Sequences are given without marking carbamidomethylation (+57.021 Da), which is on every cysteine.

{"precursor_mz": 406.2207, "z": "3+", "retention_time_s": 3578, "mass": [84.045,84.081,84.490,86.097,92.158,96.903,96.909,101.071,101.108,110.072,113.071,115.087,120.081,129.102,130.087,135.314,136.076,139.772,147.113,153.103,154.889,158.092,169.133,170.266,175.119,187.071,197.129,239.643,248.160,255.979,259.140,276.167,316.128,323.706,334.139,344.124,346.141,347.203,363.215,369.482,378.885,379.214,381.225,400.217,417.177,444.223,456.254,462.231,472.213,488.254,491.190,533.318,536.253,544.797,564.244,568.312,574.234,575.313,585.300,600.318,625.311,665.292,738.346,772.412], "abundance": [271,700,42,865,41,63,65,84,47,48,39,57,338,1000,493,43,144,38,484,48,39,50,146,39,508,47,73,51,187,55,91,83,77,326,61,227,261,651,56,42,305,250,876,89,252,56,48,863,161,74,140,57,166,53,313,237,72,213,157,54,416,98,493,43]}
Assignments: 84.045 imm Q-NH3, 86.097 imm L/I, 101.071 a1, 158.092 y1-NH3, 175.119 y1, 239.643 b4-NH3(2+), 259.140 y2-NH3, 276.167 y2, 347.203 y3, 381.225 b3-NH3, 400.217 parent-H2O(3+), 444.223 y4-H2O, 456.254 y8-CH4SO(2+), 462.231 y4, 488.254 y8(2+), 544.797 y9(2+), 575.313 y5, 625.311 b5-NH3
Proposed peptide: QLRPM[+15.9949]IDATR, confident, 99%
Elemental formula: C50H89N17O16S
Calculated mass: 1215.6394 Da
Precursor mass error: +0.7 ppm
Backbone bonds with an ion: 7 of 9
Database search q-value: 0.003
Order not shown by the fragments: R3-M5

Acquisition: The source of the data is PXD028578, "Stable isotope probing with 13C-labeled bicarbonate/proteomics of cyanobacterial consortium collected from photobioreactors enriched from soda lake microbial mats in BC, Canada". Origin (species): Phormidium sp. OSCR. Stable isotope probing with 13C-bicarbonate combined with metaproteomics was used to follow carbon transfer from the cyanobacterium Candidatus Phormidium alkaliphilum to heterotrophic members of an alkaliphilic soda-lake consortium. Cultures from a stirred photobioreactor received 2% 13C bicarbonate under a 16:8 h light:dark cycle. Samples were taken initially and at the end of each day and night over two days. Conditions of this sample: material: cell pellet; treatment: 13C-bicarbonate (2% 13C); setting: stirred photobioreactor, 16:8 h light:dark. The proteins had been digested by trypsin. Mass spectrometer Q Exactive, fragmentation HCD.